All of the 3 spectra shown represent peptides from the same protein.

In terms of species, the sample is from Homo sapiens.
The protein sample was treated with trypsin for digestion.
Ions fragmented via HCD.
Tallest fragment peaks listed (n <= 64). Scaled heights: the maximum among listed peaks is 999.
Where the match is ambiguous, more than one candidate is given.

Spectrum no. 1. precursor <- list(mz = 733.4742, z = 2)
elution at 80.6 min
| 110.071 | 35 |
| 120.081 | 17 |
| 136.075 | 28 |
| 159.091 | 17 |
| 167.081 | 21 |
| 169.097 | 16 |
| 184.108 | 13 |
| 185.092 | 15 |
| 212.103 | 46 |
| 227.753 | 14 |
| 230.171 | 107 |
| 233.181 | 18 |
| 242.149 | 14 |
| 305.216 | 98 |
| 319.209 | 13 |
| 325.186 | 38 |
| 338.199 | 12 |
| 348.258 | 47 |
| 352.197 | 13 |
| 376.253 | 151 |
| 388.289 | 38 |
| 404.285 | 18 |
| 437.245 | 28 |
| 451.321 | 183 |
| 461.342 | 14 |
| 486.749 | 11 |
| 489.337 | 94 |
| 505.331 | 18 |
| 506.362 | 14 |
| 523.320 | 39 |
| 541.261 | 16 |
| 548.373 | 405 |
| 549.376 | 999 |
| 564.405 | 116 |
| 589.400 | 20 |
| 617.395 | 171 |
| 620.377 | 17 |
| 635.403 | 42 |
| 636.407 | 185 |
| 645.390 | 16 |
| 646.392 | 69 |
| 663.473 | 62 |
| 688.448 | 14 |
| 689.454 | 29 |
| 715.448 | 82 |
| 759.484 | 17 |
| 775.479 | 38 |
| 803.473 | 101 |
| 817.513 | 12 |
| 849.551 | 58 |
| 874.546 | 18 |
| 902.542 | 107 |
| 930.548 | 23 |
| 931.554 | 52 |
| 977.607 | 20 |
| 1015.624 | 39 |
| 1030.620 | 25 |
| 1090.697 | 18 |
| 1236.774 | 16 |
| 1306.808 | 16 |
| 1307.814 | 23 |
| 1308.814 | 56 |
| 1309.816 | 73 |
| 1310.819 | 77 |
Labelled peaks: 451.321: y1 +K(tmtpro) | 564.405: y2 +L | 663.473: y3 +V | 849.551: y4 +W | 977.607: y5 +Q | 1090.697: y6 +L | 376.253: b1 +(tmtpro)-A | 489.337: b2 +L | 617.395: b3 +Q | 803.473: b4 +W | 902.542: b5 +V | 1015.624: b6 +L | 348.258: a1 | 461.342: a2 | 589.400: a3 | 775.479: a4 | 874.546: a5 | 159.091: imm(W) | 305.216: cleaved tag
Candidate: (tmtpro)-ALQWVLK(tmtpro)
Estimated confidence: secure

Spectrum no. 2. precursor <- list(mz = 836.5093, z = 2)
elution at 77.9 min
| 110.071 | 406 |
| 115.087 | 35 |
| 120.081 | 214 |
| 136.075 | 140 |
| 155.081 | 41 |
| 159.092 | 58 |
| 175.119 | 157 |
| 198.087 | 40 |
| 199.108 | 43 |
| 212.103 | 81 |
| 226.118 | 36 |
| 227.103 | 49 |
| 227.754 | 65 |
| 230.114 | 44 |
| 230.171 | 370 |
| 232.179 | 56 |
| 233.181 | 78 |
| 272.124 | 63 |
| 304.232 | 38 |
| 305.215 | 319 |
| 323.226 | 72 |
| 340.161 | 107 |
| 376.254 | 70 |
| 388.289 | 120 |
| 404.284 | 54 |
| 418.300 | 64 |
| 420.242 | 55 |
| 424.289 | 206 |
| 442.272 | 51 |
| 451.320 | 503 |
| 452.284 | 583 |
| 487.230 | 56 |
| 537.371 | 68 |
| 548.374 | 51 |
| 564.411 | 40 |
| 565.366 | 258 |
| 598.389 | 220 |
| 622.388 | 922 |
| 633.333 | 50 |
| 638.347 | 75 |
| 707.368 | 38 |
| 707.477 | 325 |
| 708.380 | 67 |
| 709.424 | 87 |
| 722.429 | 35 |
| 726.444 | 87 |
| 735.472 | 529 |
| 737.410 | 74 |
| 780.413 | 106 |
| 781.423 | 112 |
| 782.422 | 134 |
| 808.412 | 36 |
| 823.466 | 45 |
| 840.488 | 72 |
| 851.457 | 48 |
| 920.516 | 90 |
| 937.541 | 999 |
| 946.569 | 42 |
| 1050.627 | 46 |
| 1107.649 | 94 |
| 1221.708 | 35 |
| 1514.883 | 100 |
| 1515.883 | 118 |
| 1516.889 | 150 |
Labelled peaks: 451.320: y1 +K(tmtpro) | 598.389: y2 +F | 726.444: y3 +Q | 840.488: y4 +N | 937.541: y5 +P | 1050.627: y6 +I | 1107.649: y7 +G | 452.284: b1 +(tmtpro)-F | 565.366: b2 +I | 622.388: b3 +G | 735.472: b4 +I | 946.569: b6 +PN | 709.424: y3-NH3 | 823.466: y4-NH3 | 920.516: y5-NH3 | 424.289: a1 | 537.371: a2 | 707.477: a4 | 212.103: internal PN | 340.161: internal PNQ | 487.230: internal PNQF | 120.081: imm(F) | 305.215: cleaved tag
Candidate: (tmtpro)-FIGIPNQFK(tmtpro)
Estimated confidence: secure

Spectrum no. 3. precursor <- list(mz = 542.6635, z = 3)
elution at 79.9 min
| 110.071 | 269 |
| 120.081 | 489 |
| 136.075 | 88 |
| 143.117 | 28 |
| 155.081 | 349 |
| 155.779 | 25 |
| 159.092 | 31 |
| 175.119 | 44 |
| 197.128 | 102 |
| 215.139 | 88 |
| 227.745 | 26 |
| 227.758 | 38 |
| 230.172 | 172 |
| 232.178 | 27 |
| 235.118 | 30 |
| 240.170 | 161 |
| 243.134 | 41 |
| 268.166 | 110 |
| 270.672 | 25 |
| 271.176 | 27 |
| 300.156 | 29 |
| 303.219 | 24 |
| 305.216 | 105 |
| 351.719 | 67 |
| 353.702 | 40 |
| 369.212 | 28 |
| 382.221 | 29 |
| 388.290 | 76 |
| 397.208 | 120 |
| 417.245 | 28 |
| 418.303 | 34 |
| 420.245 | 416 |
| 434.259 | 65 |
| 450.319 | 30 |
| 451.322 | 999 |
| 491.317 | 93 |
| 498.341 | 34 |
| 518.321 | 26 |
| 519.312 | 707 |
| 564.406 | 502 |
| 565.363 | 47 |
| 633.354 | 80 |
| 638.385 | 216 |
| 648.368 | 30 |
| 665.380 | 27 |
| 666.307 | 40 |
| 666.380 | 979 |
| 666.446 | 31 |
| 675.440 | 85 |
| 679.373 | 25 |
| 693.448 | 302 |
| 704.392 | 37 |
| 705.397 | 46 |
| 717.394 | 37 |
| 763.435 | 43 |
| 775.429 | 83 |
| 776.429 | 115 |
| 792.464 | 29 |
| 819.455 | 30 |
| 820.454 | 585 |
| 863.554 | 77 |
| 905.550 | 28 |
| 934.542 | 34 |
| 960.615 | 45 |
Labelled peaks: 451.322: y1 +K(tmtpro) | 564.406: y2 +L | 693.448: y3 +E | 863.554: y5 +GI | 960.615: y6 +P | 420.245: b1 +(tmtpro)-D | 519.312: b2 +V | 666.380: b3 +F | 763.435: b4 +P | 820.454: b5 +G | 675.440: y3-H2O | 648.368: b3-H2O | 491.317: a2 | 638.385: a3 | 792.464: a5 | 155.081: internal PG | 215.139: internal IE-CO | 243.134: internal IE | 268.166: internal PGI | 300.156: internal GIE | 397.208: internal PGIE | 120.081: imm(F) | 305.216: cleaved tag
Candidate: (tmtpro)-DVFPGIELK(tmtpro)
Estimated confidence: secure

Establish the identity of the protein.
Cytoplasmic dynein 2 heavy chain 1 (DYNC2H1, Q8NCM8).